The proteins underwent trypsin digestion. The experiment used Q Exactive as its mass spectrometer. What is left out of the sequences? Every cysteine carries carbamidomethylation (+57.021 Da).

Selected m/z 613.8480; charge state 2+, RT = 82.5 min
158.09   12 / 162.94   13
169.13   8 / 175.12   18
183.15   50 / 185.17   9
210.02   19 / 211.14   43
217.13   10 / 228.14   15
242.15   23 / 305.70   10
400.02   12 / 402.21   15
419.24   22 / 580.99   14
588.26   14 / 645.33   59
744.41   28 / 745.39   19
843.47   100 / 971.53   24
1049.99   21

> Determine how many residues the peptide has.
The peptide has 11 residues.

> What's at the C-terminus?
That is arginine (R).

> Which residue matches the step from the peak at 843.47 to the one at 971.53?
The match is glutamine (Q): gap 128.06, residue mass 128.06.

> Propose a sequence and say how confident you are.
AALQVVPEPFR
Reliability: secure

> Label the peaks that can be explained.
843.47: y7; 645.33: y5; 744.41: y6; 971.53: y8; 242.15: int(LQ); 419.24: y3; 175.12: y1; 402.21: y3-NH3; 228.14: int(QV); 158.09: y1-NH3

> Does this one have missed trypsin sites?
It has none.

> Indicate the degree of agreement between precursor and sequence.
From the calculated m/z, 613.8482, an error of -0.4 ppm follows.

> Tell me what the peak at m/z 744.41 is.
That peak, m/z 744.41, is y6: the last 6 residues (VPEPFR), charge 1+.